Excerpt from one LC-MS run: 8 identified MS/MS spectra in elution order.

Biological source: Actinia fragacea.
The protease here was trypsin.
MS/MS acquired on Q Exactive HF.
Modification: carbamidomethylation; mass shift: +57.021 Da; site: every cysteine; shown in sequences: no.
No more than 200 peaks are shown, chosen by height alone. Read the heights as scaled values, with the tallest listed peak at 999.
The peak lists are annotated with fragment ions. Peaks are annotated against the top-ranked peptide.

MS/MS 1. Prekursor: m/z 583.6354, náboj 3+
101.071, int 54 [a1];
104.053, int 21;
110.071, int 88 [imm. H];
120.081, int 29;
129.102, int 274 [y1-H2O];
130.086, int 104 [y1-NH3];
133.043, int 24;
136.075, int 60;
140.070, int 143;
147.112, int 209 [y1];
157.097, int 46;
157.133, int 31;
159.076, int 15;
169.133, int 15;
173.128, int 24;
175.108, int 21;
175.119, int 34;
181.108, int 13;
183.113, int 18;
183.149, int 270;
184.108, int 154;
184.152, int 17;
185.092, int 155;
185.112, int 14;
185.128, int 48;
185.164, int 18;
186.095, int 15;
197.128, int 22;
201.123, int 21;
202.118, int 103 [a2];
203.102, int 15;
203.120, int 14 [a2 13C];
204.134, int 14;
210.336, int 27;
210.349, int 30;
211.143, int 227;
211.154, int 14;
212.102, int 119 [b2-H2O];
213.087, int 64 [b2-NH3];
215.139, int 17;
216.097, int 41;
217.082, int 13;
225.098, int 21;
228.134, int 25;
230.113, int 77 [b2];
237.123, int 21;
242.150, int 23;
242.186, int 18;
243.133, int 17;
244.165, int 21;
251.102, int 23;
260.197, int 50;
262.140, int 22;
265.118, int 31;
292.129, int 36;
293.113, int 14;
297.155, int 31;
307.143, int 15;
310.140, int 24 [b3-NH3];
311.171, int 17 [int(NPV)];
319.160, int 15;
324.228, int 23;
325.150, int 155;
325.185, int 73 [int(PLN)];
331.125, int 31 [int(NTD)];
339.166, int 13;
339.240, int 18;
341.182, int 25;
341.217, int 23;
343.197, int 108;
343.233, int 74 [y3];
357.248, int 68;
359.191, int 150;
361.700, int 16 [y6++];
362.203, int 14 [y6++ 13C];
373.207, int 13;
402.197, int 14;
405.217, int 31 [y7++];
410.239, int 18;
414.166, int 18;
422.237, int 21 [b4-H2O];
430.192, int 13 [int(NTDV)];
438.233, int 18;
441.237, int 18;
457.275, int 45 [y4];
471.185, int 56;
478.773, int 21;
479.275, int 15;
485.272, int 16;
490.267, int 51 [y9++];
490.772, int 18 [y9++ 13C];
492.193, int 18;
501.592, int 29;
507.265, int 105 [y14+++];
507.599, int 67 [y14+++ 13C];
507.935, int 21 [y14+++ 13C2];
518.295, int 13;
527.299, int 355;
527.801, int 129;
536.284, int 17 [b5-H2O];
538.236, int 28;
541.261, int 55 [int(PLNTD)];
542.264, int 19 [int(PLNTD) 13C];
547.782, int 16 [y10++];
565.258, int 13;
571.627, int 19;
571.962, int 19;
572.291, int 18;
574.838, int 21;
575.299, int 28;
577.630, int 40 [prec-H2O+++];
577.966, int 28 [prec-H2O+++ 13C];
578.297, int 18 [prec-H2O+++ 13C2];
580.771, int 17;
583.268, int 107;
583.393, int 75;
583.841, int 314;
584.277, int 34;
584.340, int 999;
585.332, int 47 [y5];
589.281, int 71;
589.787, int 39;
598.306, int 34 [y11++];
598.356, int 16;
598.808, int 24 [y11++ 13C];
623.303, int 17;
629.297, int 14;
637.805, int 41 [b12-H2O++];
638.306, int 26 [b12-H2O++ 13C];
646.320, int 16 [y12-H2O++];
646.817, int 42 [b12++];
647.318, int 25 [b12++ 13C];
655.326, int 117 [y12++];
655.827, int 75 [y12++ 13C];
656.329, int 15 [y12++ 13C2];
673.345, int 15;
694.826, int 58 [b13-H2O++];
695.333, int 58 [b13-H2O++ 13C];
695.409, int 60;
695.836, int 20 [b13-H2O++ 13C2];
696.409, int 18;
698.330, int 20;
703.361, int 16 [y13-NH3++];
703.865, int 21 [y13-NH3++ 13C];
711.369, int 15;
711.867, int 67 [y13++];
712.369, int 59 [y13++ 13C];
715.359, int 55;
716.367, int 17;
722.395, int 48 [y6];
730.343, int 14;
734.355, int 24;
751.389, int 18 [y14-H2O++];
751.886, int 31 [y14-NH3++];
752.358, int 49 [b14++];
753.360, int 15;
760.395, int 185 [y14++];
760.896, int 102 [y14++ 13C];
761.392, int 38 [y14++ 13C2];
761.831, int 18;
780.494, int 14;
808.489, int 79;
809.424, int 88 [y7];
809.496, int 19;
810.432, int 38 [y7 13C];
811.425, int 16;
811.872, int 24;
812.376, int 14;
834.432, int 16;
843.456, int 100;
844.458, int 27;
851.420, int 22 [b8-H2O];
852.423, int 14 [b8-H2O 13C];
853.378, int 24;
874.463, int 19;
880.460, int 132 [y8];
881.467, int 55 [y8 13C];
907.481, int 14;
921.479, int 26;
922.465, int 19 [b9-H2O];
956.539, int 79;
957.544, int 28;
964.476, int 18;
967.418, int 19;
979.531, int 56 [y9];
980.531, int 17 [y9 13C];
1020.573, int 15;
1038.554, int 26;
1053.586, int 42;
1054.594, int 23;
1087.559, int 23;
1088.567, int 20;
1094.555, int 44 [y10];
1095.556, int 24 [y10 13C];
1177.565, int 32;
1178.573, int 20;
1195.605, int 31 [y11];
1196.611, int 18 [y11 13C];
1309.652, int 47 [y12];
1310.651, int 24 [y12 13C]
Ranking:
1. QTPLNTDVASHQNPVK - secure
Modifications: none
Precursor neutral mass: 1747.884 Da
Residues whose order the peaks leave open: Q1-T2

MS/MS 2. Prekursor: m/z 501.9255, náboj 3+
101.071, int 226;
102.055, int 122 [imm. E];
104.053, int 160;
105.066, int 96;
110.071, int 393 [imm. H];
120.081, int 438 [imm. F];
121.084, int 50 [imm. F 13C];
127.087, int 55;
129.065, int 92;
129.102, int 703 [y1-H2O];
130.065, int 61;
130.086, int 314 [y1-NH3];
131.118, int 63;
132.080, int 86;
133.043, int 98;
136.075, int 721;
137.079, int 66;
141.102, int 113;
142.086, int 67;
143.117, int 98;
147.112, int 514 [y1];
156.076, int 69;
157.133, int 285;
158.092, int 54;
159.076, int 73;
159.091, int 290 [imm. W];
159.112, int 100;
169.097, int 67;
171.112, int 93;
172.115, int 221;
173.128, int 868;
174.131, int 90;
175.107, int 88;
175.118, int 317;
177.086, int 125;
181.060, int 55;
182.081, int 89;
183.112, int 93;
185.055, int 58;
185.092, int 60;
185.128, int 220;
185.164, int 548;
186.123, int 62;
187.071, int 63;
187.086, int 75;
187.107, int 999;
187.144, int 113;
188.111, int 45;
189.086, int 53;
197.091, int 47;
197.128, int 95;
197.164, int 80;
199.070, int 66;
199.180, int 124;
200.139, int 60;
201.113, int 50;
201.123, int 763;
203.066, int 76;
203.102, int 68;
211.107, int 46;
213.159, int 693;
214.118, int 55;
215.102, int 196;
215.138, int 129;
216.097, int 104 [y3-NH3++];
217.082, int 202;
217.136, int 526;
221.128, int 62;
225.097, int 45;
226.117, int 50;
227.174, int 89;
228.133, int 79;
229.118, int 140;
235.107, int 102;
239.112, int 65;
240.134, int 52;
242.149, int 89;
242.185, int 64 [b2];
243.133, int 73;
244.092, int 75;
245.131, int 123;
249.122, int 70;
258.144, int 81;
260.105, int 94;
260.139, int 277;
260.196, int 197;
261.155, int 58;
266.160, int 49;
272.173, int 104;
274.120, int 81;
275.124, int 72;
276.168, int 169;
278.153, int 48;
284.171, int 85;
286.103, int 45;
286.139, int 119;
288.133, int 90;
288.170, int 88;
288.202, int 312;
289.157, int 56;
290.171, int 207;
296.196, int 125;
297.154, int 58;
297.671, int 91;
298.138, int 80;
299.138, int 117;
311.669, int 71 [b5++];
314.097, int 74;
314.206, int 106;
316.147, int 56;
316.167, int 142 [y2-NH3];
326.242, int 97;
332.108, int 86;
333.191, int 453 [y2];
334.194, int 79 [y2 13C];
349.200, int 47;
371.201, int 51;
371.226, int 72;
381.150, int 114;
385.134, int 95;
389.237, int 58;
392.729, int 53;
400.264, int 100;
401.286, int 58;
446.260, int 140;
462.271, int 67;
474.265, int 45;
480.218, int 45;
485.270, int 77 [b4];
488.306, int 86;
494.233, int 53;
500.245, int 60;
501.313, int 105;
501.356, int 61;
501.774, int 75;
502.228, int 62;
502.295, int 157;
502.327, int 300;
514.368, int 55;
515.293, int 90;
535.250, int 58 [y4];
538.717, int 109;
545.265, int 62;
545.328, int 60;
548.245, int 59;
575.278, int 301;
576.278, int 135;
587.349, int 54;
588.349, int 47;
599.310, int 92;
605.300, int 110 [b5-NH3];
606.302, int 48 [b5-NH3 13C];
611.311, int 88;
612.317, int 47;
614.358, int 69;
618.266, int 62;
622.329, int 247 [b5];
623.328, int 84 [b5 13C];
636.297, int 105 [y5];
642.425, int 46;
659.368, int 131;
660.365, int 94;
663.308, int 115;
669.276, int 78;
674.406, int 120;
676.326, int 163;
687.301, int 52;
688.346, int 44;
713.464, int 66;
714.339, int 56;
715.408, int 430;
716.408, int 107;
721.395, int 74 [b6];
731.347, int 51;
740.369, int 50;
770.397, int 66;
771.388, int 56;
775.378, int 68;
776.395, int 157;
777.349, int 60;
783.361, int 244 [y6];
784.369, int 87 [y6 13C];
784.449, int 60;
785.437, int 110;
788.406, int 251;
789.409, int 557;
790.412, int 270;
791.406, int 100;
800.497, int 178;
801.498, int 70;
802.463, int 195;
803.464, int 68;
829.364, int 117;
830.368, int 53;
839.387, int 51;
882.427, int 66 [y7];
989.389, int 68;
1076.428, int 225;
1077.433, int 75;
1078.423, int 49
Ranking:
1. KINEHVFTSDWK - secure
Modifications: none
Precursor neutral mass: 1502.755 Da
Residues whose order the peaks leave open: K1-I2, N3-E4, S9-D10
Further peaks fit a co-eluting peptide: MIALSCDDVESHK, 3+, precursor 502.23. Ions: b2 245.131, y2 284.171, y3 371.201, y4 500.245, y5 599.310, y6 714.339, y7 829.364, y8 989.389, y9 1076.428

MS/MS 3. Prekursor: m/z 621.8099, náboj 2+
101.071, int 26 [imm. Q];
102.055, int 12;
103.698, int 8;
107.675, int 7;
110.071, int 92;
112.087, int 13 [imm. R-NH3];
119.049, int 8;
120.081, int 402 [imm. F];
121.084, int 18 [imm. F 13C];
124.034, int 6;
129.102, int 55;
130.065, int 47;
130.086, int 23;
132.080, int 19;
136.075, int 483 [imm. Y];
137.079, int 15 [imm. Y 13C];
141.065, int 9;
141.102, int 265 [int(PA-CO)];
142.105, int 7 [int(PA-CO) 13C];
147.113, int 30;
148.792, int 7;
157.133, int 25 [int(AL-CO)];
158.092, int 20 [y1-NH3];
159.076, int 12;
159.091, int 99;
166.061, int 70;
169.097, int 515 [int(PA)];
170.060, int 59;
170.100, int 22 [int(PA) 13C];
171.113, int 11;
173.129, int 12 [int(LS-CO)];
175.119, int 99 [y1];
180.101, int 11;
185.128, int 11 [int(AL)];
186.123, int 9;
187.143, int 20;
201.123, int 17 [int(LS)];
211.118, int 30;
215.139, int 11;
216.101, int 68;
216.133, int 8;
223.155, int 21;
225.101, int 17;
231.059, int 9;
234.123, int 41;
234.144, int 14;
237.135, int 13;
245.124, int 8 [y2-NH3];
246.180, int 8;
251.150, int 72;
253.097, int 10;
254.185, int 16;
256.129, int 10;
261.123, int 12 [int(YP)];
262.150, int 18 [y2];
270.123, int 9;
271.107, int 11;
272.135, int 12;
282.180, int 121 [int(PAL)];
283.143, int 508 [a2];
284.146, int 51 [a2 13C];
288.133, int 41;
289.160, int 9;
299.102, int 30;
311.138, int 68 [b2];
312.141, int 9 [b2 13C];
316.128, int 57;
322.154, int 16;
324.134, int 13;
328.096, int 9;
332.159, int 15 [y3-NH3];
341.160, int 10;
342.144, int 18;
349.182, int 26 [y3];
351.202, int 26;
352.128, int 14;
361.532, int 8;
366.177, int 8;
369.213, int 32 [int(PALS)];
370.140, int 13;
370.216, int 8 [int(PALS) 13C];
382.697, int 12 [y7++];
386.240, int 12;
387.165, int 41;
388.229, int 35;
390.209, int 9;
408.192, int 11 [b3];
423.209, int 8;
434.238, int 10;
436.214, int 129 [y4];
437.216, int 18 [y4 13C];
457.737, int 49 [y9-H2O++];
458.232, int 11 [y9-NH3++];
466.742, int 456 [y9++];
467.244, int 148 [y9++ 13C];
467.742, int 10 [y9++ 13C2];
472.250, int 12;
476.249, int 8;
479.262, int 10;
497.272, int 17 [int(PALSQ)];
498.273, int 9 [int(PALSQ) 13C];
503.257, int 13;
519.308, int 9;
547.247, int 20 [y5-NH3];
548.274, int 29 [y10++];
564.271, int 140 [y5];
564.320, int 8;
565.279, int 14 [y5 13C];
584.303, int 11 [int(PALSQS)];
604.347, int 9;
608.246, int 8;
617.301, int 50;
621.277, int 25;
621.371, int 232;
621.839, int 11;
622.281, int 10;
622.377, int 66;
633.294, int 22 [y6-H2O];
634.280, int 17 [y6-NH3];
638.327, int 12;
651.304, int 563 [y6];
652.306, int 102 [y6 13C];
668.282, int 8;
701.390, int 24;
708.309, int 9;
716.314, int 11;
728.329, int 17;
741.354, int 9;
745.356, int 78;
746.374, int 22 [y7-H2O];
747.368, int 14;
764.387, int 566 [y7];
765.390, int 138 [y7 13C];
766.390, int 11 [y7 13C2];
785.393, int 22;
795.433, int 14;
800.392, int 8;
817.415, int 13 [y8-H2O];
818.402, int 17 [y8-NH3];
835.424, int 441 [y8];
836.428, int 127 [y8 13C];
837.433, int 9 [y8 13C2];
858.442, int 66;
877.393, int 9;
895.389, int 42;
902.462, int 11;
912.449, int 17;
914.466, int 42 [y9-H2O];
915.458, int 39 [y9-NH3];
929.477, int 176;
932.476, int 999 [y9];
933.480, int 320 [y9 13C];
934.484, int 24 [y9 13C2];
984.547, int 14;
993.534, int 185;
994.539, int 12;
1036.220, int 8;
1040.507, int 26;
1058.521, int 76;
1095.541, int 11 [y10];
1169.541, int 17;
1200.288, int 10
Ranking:
1. FYPALSQSSSR - secure
Modifications: none
Precursor neutral mass: 1241.605 Da
Residues whose order the peaks leave open: none

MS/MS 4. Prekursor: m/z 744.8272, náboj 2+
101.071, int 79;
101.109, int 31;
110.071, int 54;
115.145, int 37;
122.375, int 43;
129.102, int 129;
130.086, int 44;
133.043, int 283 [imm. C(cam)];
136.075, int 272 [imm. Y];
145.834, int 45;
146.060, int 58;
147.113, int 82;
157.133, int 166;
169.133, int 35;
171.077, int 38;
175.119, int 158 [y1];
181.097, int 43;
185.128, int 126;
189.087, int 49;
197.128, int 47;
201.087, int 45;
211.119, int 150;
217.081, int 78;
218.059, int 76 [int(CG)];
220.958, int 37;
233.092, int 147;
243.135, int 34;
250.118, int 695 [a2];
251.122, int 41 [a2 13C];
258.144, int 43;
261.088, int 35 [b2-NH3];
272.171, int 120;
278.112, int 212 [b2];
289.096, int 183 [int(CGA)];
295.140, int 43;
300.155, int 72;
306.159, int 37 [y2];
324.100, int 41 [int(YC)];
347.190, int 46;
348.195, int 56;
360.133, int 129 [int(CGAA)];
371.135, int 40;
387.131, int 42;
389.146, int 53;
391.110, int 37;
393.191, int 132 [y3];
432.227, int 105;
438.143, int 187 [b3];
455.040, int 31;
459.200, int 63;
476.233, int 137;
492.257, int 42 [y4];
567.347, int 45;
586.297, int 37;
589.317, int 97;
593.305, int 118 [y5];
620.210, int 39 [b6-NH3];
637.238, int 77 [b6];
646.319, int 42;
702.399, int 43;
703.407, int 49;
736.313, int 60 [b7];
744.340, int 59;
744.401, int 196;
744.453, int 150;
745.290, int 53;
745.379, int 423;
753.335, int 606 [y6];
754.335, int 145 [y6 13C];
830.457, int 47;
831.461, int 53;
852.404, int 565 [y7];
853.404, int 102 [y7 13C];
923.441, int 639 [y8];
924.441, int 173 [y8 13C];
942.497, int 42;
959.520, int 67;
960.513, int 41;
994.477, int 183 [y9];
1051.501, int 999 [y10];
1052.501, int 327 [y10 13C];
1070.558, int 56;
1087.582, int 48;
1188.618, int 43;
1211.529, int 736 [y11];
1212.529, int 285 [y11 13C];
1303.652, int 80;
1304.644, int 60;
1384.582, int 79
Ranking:
1. NYCGAAVCTVSMR - secure
Modifications: only the fixed ones
Precursor neutral mass: 1487.640 Da
Residues whose order the peaks leave open: N1-Y2
Further peaks fit a co-eluting peptide: LADTQQQLIEAEK, 2+, precursor 743.89. Ions: y1 147.113, b2 185.128, b3 300.155, y3 347.190, y4 476.233, y5 589.317, y6 702.399, y7 830.457

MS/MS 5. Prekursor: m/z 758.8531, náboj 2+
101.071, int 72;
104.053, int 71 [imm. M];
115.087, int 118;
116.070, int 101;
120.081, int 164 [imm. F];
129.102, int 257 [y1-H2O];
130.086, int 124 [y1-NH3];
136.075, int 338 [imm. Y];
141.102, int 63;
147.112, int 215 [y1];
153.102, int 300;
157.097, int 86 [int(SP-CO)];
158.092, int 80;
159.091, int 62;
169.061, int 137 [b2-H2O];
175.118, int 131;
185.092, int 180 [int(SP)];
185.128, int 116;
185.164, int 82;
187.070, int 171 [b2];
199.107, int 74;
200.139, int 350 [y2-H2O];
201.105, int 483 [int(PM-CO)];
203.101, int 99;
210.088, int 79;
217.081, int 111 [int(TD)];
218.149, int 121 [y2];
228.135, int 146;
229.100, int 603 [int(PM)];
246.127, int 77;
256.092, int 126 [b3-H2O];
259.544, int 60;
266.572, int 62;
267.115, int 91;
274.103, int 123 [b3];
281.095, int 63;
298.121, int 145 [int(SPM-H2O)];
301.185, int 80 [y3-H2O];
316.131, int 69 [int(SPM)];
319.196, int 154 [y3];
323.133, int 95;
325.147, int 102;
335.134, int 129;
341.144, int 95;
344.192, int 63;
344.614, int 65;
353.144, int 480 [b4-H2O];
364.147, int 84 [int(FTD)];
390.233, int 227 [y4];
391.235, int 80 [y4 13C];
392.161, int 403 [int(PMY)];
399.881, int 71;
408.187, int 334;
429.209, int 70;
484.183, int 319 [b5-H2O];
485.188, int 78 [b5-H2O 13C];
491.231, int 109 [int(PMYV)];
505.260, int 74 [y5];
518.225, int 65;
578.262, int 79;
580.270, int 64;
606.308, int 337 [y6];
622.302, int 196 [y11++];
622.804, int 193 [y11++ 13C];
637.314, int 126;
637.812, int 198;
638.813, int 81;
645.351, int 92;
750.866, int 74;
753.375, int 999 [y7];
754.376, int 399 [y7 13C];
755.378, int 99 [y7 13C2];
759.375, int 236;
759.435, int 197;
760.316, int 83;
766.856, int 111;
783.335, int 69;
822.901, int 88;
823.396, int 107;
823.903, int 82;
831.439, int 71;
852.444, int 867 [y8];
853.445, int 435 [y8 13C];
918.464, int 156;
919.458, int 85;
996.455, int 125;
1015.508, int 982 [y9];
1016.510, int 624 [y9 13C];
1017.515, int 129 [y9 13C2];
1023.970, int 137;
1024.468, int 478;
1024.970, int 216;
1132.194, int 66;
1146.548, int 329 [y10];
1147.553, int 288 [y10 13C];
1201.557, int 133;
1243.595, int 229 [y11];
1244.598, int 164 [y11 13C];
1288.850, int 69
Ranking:
1. EGSPMYVFTDATAK - secure
Modifications: none
Precursor neutral mass: 1515.692 Da
Residues whose order the peaks leave open: E1-G2

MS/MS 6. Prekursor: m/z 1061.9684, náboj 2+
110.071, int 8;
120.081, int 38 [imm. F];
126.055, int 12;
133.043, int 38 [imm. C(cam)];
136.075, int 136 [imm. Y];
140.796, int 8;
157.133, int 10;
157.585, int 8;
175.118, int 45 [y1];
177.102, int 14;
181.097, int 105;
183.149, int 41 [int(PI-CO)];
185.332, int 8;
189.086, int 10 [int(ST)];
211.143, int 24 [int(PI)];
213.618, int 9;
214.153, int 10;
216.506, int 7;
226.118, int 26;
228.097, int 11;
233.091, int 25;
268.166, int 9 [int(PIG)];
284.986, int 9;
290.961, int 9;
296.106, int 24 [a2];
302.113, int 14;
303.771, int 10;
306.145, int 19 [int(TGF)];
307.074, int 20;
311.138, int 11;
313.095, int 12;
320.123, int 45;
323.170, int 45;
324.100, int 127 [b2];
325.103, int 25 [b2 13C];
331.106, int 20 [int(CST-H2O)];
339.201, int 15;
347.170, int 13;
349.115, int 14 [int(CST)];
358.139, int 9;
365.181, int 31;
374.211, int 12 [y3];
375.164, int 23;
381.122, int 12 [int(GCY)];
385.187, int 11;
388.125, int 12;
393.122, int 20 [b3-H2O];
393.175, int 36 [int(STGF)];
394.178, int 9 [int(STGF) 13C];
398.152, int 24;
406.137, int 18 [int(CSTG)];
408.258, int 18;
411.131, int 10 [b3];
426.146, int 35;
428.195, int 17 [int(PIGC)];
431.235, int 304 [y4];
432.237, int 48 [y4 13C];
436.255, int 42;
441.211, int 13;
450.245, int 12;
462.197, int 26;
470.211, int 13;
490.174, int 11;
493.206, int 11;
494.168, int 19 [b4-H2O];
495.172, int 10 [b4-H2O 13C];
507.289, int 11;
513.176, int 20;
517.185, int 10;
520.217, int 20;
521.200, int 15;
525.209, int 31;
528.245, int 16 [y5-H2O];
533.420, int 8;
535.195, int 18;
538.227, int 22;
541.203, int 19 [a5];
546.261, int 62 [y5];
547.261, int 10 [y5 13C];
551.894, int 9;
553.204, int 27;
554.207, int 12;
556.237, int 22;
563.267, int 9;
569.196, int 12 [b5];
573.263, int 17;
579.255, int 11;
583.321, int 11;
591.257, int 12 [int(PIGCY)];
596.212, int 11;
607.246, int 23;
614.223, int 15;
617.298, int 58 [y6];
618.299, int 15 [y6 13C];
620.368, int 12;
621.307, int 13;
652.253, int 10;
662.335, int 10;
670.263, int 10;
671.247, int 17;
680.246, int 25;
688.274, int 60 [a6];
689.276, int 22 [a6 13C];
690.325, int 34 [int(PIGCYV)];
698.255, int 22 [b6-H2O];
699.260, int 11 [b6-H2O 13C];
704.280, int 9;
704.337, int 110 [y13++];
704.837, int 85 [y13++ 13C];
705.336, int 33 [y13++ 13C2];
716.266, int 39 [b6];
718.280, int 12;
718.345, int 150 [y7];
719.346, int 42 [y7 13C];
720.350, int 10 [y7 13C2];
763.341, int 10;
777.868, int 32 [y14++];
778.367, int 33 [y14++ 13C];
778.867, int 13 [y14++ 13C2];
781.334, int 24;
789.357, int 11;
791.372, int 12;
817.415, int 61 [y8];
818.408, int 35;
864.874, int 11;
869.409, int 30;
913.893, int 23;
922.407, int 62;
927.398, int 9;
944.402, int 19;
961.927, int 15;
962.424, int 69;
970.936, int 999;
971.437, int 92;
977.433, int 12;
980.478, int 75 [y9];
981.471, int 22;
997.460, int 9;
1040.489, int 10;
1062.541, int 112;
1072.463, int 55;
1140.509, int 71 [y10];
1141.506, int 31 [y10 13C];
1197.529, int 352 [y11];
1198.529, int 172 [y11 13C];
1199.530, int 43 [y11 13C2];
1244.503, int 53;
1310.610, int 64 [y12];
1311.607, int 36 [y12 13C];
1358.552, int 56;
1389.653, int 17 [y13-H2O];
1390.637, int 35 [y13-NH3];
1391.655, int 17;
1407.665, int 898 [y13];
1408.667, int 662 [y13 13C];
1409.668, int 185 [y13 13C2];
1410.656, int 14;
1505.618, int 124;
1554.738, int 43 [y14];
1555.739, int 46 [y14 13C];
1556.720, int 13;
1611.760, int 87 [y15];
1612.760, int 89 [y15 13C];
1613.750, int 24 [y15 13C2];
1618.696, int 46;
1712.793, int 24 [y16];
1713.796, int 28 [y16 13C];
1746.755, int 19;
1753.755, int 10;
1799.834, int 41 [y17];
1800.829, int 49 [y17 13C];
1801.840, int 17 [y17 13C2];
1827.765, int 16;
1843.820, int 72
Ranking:
1. YCSTGFPIGCYVTADGQAR - secure
Modifications: only the fixed ones
Precursor neutral mass: 2121.922 Da
Residues whose order the peaks leave open: Y1-C2, Q17-A18

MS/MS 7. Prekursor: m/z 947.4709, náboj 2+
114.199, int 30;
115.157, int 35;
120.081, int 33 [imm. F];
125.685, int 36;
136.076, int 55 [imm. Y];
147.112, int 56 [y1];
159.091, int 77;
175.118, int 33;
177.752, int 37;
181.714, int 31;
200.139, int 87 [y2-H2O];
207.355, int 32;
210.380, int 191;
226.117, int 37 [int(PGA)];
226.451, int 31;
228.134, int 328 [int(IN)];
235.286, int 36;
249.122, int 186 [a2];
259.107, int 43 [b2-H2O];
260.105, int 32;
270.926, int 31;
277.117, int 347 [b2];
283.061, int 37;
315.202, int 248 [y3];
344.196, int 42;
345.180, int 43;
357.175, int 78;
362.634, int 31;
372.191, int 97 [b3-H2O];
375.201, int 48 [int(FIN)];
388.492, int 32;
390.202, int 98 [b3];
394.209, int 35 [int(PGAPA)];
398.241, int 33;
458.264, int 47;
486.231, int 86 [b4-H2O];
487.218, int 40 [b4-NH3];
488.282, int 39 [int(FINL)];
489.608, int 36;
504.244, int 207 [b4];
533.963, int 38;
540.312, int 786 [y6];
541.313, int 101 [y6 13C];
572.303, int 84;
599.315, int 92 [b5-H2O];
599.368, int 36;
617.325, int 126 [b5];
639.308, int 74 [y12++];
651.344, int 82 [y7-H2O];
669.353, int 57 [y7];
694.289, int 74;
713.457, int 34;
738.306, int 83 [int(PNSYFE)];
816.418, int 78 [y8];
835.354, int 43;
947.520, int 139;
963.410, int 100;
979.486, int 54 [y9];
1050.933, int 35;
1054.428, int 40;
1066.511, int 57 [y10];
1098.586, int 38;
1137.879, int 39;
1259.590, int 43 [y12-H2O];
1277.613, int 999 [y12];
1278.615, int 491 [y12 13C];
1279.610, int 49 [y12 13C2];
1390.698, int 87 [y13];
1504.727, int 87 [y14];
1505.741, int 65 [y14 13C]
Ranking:
1. EFINLPNSYFEPGAPAK - secure
Modifications: none
Precursor neutral mass: 1892.927 Da
Residues whose order the peaks leave open: E1-F2, P6-N7, P12-A14, P15-A16

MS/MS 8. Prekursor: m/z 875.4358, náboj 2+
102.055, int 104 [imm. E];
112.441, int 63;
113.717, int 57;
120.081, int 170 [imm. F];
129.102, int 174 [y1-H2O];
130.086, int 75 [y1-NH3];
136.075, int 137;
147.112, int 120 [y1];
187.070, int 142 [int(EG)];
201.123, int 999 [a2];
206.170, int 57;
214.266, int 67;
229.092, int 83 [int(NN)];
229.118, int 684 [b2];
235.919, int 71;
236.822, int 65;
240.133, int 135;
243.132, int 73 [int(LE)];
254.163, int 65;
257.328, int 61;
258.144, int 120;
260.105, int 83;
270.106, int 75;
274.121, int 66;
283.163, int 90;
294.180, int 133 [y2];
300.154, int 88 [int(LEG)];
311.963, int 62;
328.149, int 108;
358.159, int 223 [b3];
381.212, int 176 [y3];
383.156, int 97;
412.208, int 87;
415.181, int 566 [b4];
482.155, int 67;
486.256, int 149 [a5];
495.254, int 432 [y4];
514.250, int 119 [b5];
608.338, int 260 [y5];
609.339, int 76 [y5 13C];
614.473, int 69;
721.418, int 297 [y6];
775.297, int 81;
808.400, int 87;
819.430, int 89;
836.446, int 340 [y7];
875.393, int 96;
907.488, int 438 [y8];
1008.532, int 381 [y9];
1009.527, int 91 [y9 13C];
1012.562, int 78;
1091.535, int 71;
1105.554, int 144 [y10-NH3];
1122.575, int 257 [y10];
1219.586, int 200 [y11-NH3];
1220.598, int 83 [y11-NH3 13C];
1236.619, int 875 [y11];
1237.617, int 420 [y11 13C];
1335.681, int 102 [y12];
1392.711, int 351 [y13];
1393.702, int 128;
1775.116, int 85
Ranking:
1. DLEGVNNTADLLNSFK - secure
Modifications: none
Precursor neutral mass: 1748.857 Da
Residues whose order the peaks leave open: D1-L2